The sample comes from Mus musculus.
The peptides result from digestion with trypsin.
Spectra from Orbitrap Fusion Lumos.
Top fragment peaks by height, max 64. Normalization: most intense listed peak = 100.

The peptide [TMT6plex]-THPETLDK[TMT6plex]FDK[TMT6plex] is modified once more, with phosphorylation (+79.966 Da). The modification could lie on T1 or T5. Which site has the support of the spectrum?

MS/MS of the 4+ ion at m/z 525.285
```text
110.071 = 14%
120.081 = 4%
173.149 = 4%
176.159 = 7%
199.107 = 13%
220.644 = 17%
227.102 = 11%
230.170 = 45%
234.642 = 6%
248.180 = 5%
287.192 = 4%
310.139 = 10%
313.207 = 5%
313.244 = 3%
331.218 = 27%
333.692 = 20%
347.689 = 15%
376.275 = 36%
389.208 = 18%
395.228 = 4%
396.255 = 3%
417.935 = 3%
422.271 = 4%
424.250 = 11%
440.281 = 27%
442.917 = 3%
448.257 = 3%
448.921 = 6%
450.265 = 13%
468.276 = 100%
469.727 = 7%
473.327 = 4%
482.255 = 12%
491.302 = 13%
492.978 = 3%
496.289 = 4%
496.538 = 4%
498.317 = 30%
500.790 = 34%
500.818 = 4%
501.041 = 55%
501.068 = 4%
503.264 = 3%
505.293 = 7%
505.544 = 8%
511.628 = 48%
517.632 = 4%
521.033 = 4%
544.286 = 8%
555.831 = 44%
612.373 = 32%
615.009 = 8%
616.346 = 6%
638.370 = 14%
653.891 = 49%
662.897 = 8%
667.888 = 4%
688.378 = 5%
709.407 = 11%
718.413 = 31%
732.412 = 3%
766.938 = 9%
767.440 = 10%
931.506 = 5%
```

The peptide is [TMT6plex]-THPET[Phospho]LDK[TMT6plex]FDK[TMT6plex], with the modification on T5. Putting the modification on T5 matches b1 at 331.218, b4²⁺ at 347.689 and b2 at 468.276; putting it on T1 does not.

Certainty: very high
Assigned peaks: {"468.276": "b2", "501.041": "parent-H3PO4⁴⁺ M+1", "653.891": "y7-H3PO4²⁺", "230.170": "cleaved tag", "555.831": "y5²⁺", "376.275": "y1", "500.790": "parent-H3PO4⁴⁺", "612.373": "y6²⁺", "718.413": "y8-H3PO4²⁺", "498.317": "y4²⁺", "331.218": "b1", "440.281": "a2", "389.208": "b5-H3PO4²⁺", "347.689": "b4²⁺", "638.370": "y3", "110.071": "imm H", "450.265": "b2-H2O", "199.107": "int(PE-CO)", "491.302": "y2", "227.102": "int(PE)", "767.440": "y9-H3PO4²⁺ M+1", "766.938": "y9-H3PO4²⁺", "544.286": "y9³⁺", "234.642": "b2²⁺", "120.081": "imm F", "521.033": "parent-NH3⁴⁺", "503.264": "b7-H3PO4²⁺"}